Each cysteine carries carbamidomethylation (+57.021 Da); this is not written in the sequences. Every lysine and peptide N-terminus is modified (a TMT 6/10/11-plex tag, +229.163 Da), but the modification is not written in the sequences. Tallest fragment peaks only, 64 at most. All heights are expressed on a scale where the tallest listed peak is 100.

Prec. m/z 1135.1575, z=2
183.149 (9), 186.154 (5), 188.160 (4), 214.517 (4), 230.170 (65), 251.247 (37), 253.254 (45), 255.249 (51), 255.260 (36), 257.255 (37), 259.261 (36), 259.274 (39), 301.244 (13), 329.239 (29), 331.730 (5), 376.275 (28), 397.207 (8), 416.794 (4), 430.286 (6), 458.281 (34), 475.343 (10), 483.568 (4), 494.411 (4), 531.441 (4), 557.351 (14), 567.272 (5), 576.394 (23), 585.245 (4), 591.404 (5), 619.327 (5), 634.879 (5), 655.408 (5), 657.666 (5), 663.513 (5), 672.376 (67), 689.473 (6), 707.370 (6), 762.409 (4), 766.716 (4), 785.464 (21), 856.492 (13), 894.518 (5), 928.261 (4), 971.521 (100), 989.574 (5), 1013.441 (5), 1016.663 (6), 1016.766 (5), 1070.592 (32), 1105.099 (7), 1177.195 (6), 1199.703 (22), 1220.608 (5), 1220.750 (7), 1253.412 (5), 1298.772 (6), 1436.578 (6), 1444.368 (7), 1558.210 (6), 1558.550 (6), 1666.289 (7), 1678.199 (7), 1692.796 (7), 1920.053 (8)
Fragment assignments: {"y1 +K": 376.275, "y2 +V": 475.343, "y3 +T": 576.394, "y4 +L": 689.473, "y7 +GEN": 989.574, "y9 +PI": 1199.703, "y10 +V": 1298.772, "b1 +V": 329.239, "b2 +E": 458.281, "b3 +V": 557.351, "b4 +D": 672.376, "b5 +L": 785.464, "b6 +A": 856.492, "b7 +D": 971.521, "b8 +V": 1070.592, "a1": 301.244, "a2": 430.286, "int. PIGE": 397.207, "tag ion": 230.170}
Matches:
1. VEVDLADVPIGENLTVK	firm
Modified residues: only the fixed ones
Molecular formula: C96[13C]8H175N21[15N]2O32
Calculated monoisotopic mass: 2268.2983 Da
Mass error: +1.0 ppm
Matched intensity: 51%
Bonds covered: 13 of 16
Neutral mass: 2268.300 Da
Residues the ladder does not order: P9-I10, G11-N13

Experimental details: Biological source: Mytilus galloprovincialis. Sample conditions: material: oocytes; multiplexed conditions: seawater control, DMSO 1.5 M, ethylene glycol 1.5 M, each cryoprotectant with flash freezing or monitored slow freezing; fraction: 4. The proteins were cleaved with trypsin. Which instrument? LTQ Orbitrap Elite.